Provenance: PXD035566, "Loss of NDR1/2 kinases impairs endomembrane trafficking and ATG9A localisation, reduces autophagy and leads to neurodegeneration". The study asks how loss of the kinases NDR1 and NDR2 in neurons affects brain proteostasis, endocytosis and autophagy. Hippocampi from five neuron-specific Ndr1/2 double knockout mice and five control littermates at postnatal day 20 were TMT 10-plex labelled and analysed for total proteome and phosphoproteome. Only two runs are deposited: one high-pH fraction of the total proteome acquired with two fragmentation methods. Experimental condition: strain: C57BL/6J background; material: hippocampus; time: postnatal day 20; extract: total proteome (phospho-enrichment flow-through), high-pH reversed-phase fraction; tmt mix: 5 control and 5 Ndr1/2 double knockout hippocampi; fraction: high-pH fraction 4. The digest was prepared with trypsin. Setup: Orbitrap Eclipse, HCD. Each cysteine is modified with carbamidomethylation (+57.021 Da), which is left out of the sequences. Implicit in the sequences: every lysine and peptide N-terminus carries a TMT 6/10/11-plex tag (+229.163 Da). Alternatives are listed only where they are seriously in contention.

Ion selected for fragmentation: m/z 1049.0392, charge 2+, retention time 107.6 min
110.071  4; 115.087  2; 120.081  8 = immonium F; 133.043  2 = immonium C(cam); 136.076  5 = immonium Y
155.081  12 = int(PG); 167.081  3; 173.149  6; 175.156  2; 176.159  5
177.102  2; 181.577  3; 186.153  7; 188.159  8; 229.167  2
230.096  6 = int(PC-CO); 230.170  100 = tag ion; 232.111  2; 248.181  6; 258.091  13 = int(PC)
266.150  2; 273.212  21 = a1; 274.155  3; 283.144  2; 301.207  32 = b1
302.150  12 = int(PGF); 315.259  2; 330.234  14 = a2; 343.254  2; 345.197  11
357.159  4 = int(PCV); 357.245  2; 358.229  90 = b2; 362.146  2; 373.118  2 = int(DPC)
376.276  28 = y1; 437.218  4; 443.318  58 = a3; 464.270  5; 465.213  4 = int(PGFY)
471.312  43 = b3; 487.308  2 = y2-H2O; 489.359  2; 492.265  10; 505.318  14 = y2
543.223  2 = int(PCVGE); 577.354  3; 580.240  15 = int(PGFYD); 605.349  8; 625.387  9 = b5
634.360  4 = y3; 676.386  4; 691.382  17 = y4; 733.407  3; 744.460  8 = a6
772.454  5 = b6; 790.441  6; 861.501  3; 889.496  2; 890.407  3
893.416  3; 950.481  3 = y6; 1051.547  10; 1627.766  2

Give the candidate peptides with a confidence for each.
AGLPGFYDPCVGEEK
P(correct): 99%

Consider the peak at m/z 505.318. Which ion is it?
Assignment for m/z 505.318: y2, i.e. the last 2 residues (EK), charge 1+.

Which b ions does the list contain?
b1, b2, b3, b5 and b6.

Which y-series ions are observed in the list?
y1, y2, y3, y4 and y6.

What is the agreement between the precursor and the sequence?
m/z calculated: 1049.0400. Resulting error: -0.8 ppm.